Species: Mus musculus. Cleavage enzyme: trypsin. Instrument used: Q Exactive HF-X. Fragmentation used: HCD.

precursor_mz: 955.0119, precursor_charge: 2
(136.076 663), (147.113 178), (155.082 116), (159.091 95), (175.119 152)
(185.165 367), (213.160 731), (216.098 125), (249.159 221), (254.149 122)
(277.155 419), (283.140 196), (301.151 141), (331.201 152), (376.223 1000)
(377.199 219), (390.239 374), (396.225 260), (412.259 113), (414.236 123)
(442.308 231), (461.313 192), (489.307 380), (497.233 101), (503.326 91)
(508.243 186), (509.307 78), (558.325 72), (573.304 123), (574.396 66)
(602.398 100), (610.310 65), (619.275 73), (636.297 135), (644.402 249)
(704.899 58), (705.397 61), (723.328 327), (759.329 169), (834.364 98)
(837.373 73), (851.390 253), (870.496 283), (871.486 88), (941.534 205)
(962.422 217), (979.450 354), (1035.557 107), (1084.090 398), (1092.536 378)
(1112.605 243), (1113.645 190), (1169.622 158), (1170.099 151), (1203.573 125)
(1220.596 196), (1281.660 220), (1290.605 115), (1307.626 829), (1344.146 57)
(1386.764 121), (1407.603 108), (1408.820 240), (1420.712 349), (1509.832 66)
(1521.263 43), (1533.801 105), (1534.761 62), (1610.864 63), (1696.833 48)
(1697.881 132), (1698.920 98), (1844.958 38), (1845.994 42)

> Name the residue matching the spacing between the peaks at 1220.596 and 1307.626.
The gap is 87.030, which matches serine (S), residue mass 87.032.

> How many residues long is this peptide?
16 residues.

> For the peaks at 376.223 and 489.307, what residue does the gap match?
Peak-to-peak difference 113.084; matches leucine or isoleucine (L/I), residue mass 113.084.

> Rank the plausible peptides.
VLYLLSQLQQSQMTEK (99%)

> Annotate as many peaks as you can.
b3 376.223, y11 1307.626, b2 213.160, immonium Y 136.076, int(LY) 277.155, b4 489.307, y9 1092.536, int(LYL) 390.239, a2 185.165, y8 979.450, y12 1420.712, y6 723.328, y7 851.390, int(LY-CO) 249.159, y3 377.199, y8-NH3 962.422, y10 1220.596, a4 461.313, y4 508.243, y1 147.113, y5 636.297, y10-NH3 1203.573, int(SQ) 216.098, y11-NH3 1290.605, y13 1533.801, b5 602.398, y7-NH3 834.364, int(LYLL) 503.326, y5-NH3 619.275, a5 574.396

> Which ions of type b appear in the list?
b2, b3, b4 and b5.

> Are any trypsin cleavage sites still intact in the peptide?
None.

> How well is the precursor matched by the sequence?
The calculated m/z comes out at 955.0086, for an error of +3.5 ppm.